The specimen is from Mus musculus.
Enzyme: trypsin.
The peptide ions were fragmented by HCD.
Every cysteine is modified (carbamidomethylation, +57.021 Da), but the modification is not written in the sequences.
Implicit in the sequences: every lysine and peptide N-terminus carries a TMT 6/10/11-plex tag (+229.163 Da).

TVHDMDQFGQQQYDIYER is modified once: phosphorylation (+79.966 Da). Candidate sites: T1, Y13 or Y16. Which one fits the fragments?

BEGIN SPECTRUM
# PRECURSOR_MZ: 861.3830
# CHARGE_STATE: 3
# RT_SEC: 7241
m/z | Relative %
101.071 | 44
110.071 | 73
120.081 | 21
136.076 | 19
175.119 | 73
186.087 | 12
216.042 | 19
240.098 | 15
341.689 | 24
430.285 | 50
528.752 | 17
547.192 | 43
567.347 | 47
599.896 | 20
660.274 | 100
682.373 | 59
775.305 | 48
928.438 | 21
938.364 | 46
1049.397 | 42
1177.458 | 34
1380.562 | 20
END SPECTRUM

It sits on Y16: TVHDMDQFGQQQYDIY[+79.9663]ER. Y16 fits y3 at 547.192, y4 at 660.274 and y5 at 775.305; the alternative, Y13, fails to. Checked against b2 at 430.285, y4 at 660.274 and b4 at 682.373: Y16 fits, no fit for T1.

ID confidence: confident, 99%
Matched peaks: y1 175.119, y3 547.192, y4 660.274, y5 775.305, y6 938.364, b2 430.285, b3 567.347, b4 682.373, b4^2+ 341.689, b6 928.438, b7^2+ 528.752, y7-NH3 1049.397, y8-NH3 1177.458, int GQ 186.087, Imm-Q 101.071, Imm-H 110.071, Imm-F 120.081, Imm-Y 136.076, Imm-Y(ph) 216.042